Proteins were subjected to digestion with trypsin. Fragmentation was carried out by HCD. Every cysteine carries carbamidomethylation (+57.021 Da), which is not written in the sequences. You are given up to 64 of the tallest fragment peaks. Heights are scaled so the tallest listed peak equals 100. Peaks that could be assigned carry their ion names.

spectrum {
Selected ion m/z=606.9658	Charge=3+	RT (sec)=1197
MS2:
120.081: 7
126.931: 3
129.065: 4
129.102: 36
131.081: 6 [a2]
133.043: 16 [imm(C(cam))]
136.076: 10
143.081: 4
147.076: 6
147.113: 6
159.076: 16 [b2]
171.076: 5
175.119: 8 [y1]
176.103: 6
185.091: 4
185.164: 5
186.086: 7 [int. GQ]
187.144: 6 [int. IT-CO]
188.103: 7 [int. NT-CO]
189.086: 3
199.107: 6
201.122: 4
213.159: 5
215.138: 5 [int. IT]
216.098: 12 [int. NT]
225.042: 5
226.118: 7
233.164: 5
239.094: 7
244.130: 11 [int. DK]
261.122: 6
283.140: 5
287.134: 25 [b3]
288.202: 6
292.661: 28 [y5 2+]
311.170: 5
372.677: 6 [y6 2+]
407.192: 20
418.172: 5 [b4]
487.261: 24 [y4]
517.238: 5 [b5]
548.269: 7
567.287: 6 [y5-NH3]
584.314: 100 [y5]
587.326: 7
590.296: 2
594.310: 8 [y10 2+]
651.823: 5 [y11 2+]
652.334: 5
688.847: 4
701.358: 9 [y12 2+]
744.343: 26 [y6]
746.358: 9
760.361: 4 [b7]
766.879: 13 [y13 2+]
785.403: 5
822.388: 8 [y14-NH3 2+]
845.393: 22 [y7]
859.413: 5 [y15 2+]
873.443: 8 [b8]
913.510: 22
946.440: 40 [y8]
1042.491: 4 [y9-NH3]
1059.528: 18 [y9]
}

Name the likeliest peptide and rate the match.
TGQMVDKITTCPPNTR
Assignment confidence: almost certain
Alternatives: nothing close

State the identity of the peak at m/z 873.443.
At m/z 873.443 the ion is b8, which denotes the first 8 residues (TGQMVDKI), charge 1+.